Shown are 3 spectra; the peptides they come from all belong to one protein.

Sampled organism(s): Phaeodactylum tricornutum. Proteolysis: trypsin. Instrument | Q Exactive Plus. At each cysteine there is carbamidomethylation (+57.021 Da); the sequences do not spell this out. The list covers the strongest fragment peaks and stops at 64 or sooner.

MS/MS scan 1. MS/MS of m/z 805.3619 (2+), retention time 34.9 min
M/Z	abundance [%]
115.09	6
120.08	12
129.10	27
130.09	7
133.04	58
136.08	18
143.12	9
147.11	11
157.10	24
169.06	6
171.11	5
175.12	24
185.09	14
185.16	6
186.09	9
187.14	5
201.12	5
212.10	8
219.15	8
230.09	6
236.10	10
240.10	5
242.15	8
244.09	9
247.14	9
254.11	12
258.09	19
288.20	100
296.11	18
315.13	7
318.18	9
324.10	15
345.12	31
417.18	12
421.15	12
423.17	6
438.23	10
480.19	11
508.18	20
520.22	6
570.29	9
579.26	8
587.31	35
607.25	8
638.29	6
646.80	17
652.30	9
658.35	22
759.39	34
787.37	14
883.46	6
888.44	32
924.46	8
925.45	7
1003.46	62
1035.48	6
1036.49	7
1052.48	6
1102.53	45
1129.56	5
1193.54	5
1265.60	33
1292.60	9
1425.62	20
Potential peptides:
* SPCYVDETAPSDIR - 99%
Marked peaks: 133.04 immonium C(cam); 136.08 immonium Y; 157.10 a2; 175.12 y1; 185.09 b2; 230.09 internal PC-CO; 258.09 internal PC; 288.20 y2; 296.11 internal CY-CO; 324.10 internal CY; 345.12 b3; 421.15 internal PCY; 423.17 internal CYV; 480.19 a4; 508.18 b4; 520.22 internal PCYV; 570.29 y5-NH3; 579.26 a5; 587.31 y5; 607.25 b5; 658.35 y6; 759.39 y7; 888.44 y8; 1003.46 y9; 1102.53 y10; 1265.60 y11; 1425.62 y12

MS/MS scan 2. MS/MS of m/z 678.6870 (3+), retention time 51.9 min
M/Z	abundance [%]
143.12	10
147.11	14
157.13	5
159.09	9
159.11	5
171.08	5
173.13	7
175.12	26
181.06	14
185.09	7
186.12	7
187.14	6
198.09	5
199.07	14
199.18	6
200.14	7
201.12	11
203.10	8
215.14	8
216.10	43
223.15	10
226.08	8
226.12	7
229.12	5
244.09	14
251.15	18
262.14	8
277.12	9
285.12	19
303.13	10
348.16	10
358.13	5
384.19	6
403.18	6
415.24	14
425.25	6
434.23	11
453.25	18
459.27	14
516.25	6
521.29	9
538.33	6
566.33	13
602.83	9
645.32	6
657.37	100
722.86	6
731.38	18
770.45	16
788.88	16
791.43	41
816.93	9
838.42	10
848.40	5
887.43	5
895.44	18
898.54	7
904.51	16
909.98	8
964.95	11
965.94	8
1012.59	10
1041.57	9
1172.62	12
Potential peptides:
* SQSVFEALCNKIPSGAAVR - 99%
Marked peaks: 175.12 y1; 198.09 b2-H2O; 199.07 b2-NH3; 216.10 b2; 285.12 b3-H2O; 303.13 b3; 348.16 internal FEA; 384.19 b4-H2O; 403.18 internal CNK; 657.37 y7; 770.45 y8; 816.93 y15^2+; 898.54 y9; 909.98 y17^2+; 1012.59 y10; 1172.62 y11

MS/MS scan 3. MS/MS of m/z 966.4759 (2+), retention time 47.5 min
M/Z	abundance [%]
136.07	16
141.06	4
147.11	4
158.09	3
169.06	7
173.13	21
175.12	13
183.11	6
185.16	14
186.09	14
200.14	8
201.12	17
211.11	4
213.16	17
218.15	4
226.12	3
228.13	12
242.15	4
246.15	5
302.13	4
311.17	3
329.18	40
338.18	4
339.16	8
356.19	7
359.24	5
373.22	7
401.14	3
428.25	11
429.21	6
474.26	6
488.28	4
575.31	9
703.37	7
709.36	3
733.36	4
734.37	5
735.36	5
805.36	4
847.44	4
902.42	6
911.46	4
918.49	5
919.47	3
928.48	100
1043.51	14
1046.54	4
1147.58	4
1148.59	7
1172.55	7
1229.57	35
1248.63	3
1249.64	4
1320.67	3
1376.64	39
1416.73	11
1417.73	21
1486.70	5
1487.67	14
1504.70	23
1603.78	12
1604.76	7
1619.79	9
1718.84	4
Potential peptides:
* SLQVQFGEDPQQSELAR - 99%
Marked peaks: 158.09 y1-NH3; 173.13 a2; 175.12 y1; 183.11 b2-H2O; 200.14 internal QV-CO; 201.12 b2; 226.12 internal PQ; 228.13 internal QV; 242.15 internal LQ; 246.15 y2; 311.17 b3-H2O; 329.18 b3; 356.19 internal QVQ; 359.24 y3; 428.25 b4; 488.28 y4; 575.31 y5; 703.37 b6; 911.46 y8-NH3; 928.48 y8; 1043.51 y9; 1172.55 y10; 1229.57 b11; 1376.64 y12; 1486.70 y13-H2O; 1487.67 y13-NH3; 1504.70 y13; 1603.78 y14

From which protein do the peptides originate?
Aldehyde dehydrogenase domain-containing protein (PTTT1_LOCUS35061, A0A8J9TA36).

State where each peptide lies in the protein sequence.
SPCYVDETAPSDIR (207-220), SLQVQFGEDPQQSELAR (261-277), SQSVFEALCNKIPSGAAVR (377-395).

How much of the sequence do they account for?
The peptides cover 50 of the 432 residues, i.e. 12%.